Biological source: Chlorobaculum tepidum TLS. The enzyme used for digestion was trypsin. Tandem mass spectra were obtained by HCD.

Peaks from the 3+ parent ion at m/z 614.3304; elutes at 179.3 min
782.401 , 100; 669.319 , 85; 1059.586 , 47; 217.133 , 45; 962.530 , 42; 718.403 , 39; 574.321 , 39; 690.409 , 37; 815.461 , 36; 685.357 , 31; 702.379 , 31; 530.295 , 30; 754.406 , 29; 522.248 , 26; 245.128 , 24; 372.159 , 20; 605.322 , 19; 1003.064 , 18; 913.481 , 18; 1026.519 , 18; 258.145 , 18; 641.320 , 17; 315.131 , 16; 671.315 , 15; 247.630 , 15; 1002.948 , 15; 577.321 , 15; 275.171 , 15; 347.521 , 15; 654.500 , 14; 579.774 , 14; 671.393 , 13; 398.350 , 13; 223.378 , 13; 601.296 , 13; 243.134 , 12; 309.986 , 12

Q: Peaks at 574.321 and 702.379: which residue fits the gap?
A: gap=128.058; residue=glutamine (Q); residue mass=128.059

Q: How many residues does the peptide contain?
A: The peptide has 15 residues.

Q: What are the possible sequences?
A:
- M[+15.9949]RAFFLPFIQDALQK (99%)

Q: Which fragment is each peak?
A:
y2 275.171
y5 574.321
y6 702.379
y7 815.461
y8 962.530
y9 1059.586
y9^2+ 530.295
b4 522.248
b5 669.319
b6 782.401
b8 1026.519
y2-NH3 258.145
y6-NH3 685.357
b5-CH4SO 605.322
b6-CH4SO 718.403
a5 641.320
a6 754.406
internal-PF-CO 217.133
internal-PF 245.128
internal-QDA 315.131
internal-PFIQD 601.296

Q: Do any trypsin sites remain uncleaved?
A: 1, on the C-terminal side of R2.

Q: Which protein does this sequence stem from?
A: Arginine--tRNA ligase (argS, Q8KGF3), residues 1 to 15.

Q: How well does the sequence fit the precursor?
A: The calculated m/z comes out at 614.3308, for an error of -0.6 ppm.